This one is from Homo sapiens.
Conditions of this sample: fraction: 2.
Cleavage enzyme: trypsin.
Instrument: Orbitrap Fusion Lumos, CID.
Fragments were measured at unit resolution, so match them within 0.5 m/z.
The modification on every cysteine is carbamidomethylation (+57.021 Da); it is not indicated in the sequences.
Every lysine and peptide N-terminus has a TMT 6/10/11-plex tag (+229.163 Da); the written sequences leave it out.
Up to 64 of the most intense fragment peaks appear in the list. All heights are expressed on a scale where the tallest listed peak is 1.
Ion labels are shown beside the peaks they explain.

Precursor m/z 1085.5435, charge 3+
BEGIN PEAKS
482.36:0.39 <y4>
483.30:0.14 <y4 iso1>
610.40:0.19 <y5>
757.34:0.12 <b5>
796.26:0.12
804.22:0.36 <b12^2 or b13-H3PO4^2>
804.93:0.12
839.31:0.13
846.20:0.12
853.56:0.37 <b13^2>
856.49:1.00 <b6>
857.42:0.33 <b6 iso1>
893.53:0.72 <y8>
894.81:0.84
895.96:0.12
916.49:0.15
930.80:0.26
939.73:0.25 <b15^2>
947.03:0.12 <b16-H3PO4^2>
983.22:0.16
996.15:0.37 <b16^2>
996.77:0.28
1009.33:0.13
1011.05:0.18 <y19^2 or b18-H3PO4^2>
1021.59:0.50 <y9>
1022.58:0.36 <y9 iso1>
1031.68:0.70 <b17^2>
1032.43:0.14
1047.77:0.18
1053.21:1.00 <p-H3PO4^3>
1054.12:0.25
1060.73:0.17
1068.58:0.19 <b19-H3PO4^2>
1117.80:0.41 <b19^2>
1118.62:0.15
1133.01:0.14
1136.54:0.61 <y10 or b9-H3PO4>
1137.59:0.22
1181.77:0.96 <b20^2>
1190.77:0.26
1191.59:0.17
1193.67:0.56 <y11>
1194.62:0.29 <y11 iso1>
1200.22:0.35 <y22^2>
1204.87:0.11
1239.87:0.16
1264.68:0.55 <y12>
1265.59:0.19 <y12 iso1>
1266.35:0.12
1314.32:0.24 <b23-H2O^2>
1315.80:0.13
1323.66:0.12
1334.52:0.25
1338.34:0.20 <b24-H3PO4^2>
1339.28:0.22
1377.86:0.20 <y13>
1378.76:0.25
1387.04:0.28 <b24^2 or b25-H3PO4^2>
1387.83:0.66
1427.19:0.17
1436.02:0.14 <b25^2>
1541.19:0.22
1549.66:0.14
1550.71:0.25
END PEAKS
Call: FGGEHVPNS[Phospho]PFQVTALAGDQPSVQPPLR
Confidence in the match: 0.80
Precursor neutral mass: 3253.609 Da